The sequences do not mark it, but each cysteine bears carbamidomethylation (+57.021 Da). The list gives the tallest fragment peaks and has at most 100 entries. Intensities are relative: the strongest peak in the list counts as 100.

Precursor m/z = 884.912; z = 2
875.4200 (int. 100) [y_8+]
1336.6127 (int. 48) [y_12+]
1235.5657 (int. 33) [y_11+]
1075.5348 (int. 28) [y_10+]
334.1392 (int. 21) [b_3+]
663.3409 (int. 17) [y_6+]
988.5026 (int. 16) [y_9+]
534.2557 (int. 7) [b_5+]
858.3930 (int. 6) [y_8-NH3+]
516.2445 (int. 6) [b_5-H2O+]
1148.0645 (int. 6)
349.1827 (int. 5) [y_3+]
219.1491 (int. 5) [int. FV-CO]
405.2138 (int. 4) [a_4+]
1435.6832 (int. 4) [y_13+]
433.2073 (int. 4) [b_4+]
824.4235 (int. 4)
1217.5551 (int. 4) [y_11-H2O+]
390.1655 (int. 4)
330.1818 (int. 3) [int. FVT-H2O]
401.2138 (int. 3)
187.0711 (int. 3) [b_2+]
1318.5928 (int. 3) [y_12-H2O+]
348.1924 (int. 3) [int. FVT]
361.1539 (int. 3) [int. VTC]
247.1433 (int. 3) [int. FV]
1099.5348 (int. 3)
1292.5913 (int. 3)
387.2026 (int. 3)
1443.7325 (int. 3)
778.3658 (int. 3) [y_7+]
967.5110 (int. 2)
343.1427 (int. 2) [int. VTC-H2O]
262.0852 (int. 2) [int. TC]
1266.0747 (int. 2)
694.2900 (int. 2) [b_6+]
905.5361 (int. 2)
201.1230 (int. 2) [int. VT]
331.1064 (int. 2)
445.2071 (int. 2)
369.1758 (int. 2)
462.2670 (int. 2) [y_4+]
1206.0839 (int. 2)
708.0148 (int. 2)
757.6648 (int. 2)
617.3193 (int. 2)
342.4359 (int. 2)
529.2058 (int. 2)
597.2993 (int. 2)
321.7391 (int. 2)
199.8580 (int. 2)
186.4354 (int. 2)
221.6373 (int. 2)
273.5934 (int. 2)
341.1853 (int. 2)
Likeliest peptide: ADFVTCSLPDNSLSSR
Confidence: 99%
Competing matches: nothing close
Modified residues: only the fixed ones | Molecular formula: C73H117N21O28S | Monoisotopic mass: 1767.8098 Da | Explained intensity: 84% | Bonds covered: 11 of 15 | Source protein: SH3 domain-containing protein (CTHT_0034660, G0S6E8) | Species: Chaetomium thermophilum | Measured neutral mass: 1767.809 Da | Order not shown by the fragments: A1-D2, N11-S12, S14-R16

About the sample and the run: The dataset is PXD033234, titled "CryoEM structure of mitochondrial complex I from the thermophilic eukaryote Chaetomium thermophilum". Organism(s): Thermochaetoides thermophila. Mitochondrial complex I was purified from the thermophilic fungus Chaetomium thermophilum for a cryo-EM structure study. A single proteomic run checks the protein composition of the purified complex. The sample: material: purified mitochondrial complex I. Proteolytic enzyme: trypsin. MS/MS on Orbitrap Fusion Lumos, fragmentation by HCD.